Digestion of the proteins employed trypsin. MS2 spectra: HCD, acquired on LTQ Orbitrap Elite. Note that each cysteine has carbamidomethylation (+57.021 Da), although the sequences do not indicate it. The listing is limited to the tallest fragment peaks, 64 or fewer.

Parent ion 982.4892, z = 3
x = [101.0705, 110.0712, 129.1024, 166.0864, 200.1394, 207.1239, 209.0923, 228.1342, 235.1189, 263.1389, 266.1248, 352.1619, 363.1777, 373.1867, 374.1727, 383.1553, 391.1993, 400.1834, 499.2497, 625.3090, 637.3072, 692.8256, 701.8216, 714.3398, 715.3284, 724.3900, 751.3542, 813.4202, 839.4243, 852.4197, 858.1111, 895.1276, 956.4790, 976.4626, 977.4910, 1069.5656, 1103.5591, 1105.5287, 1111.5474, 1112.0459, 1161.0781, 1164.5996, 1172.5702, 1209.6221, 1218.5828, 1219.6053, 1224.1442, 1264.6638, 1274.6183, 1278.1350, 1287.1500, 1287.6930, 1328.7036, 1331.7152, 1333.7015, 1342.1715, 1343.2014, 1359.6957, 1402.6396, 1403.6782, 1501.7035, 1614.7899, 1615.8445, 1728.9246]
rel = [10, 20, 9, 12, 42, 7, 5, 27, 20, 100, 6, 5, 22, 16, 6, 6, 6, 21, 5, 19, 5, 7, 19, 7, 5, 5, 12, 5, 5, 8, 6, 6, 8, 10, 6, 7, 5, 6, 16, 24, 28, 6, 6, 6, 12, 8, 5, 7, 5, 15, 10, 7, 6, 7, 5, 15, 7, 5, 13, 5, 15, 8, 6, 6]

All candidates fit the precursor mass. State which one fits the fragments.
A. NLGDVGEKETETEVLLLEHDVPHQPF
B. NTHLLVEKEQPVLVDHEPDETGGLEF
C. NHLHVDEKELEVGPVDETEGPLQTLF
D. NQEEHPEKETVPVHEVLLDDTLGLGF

Answer A: NLGDVGEKETETEVLLLEHDVPHQPF. b and y ions with a match: 21 for A, 1 for B, 2 for C and 1 for D.

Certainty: firm
Fragment matches:
  166.0864 y(1) +F
  263.1389 y(2) +P
  391.1993 y(3) +Q
  625.3090 y(5) +PH
  976.4626 y(8) +HDV
  1218.5828 y(10) +LE
  228.1342 b(2) +NL
  400.1834 b(4) +GD
  499.2497 b(5) +V
  813.4202 b(8) +GEK
  637.3072 b(12)^2
  1402.6396 b(13) +E
  701.8216 b(13)^2
  1501.7035 b(14) +V
  751.3542 b(14)^2
  1614.7899 b(15) +L
  1111.5474 b(20)^2
  1161.0781 b(21)^2 +V
  1209.6221 b(22)^2 +P
  1278.1350 b(23)^2 +H
  1342.1715 b(24)^2 +Q
  373.1867 y(3)-18
  374.1727 y(3)-17
  383.1553 b(4)-17
  692.8256 b(13)-18^2
  200.1394 a(2)
  207.1239 int(PH-28)
  235.1189 int(PH)
  266.1248 int(HQ)
  352.1619 int(HDV)
  363.1777 int(PHQ)
  101.0705 Q immonium
  110.0712 H immonium
  1112.0459 b(20)^2 13C